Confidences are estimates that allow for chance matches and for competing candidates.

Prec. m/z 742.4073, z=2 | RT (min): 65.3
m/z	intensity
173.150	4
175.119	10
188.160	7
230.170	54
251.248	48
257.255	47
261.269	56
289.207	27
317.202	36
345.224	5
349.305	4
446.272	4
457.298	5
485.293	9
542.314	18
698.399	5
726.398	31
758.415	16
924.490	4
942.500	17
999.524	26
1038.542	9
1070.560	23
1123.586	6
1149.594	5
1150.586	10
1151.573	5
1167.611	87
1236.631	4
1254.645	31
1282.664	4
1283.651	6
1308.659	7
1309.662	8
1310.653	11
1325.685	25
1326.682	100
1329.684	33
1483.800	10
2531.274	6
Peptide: [TMT6plex]-SPAGPSPTNTIGR (high)
Formula: C60[13C]4H107N18[15N]O21
Calculated mass: 1482.7993 Da
Intensity explained: 50%
Backbone bonds with an ion: 9 of 12
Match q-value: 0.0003
Peak labels:
173.150	4	unassigned
175.119	10	y1
188.160	7	unassigned
230.170	54	whole tag
251.248	48	unassigned
257.255	47	unassigned
261.269	56	unassigned
289.207	27	a1
317.202	36	b1
345.224	5	y3
349.305	4	unassigned
446.272	4	y4
457.298	5	a3
485.293	9	b3
542.314	18	b4
698.399	5	a6
726.398	31	b6
758.415	16	y7
924.490	4	b8
942.500	17	y9
999.524	26	y10
1038.542	9	b9
1070.560	23	y11
1123.586	6	unassigned
1149.594	5	y12-H2O
1150.586	10	y12-NH3
1151.573	5	unassigned
1167.611	87	y12
1236.631	4	unassigned
1254.645	31	unassigned
1282.664	4	unassigned
1283.651	6	unassigned
1308.659	7	unassigned
1309.662	8	unassigned
1310.653	11	unassigned
1325.685	25	unassigned
1326.682	100	unassigned
1329.684	33	unassigned
1483.800	10	precursor
2531.274	6	unassigned

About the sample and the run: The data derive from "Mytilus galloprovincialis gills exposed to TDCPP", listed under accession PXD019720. Taxon: Mytilus galloprovincialis. Experimental condition: run type: fraction series; material: gills; mixed conditions: control, solvent control (acetone) and TDCPP 10 µg/L at 7 and 28 days; extract: high pH reversed-phase peptide fraction; fraction: fraction 5. The proteins had been digested by trypsin. Instrument: LTQ Orbitrap Elite.